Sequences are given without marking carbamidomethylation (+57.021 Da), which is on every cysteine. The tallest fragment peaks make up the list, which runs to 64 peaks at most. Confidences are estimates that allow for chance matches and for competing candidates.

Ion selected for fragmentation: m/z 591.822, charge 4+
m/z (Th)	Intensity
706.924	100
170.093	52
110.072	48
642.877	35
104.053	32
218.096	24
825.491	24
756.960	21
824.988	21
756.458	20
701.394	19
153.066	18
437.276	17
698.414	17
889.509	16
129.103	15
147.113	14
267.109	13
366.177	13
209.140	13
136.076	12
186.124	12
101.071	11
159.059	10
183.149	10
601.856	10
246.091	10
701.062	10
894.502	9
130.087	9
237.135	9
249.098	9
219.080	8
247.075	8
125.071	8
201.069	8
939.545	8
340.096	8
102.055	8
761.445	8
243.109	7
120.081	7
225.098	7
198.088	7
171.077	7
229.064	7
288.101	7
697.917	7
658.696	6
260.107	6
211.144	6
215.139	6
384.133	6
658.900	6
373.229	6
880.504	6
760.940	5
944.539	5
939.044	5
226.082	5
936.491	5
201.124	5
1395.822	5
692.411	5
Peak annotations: 147.113 [y1+ +K]; 437.276 [y7++]; 601.856 [y10++ +TLD]; 706.924 [y12++ +PL]; 756.458 [y13++ +V]; 824.988 [y14++ +H]; 889.509 [y15++ +E]; 939.044 [y16++ +V]; 246.091 [b2+ +NM]; 129.103 [y1-H2O+]; 130.087 [y1-NH3+]; 1395.822 [y12-NH3+]; 697.917 [y12-H2O++]; 698.414 [y12-NH3++]; 880.504 [y15-H2O++]; 229.064 [b2-NH3+]; 218.096 [a2+]; 183.149 [int(PL-CO)]; 209.140 [int(HV-CO)]; 211.144 [int(PL)]; 215.139 [int(LT)]; 237.135 [int(HV)]; 243.109 [int(QN)]; 249.098 [int(EH-H2O)]; 260.107 [int(MQ)]; 267.109 [int(EH)]; 366.177 [int(VEH)]; 101.071 [imm Q]; 102.055 [imm E]; 104.053 [imm M]; 110.072 [imm H]; 756.960 [y13++ iso1]; 825.491 [y14++ iso1]; 939.545 [y16++ iso1]
Proposed peptide: NMQNVEHVPLTLDRAMRLVK (confidence 0.90)
Elemental formula: C101H174N32O29S2 | Calculated monoisotopic mass: 2363.2566 Da | Intensity explained: 64% | Cleavages seen: 9 of 19 | Protein match: Proteasome subunit beta type-1 (Psmb1, O09061) | Position in protein: 184-203 | Taxon: Mus musculus | Neutral mass: 2363.259 Da | Order taken from the database: N1-M2, Q3-N4, P9-L10, T11-D13, R14-V19

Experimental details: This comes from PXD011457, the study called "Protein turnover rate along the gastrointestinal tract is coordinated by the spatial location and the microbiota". Sampled organism(s): Mus musculus. Experimental condition: fraction: SAX fraction pH 3. The proteins underwent trypsin digestion. Ions fragmented via HCD.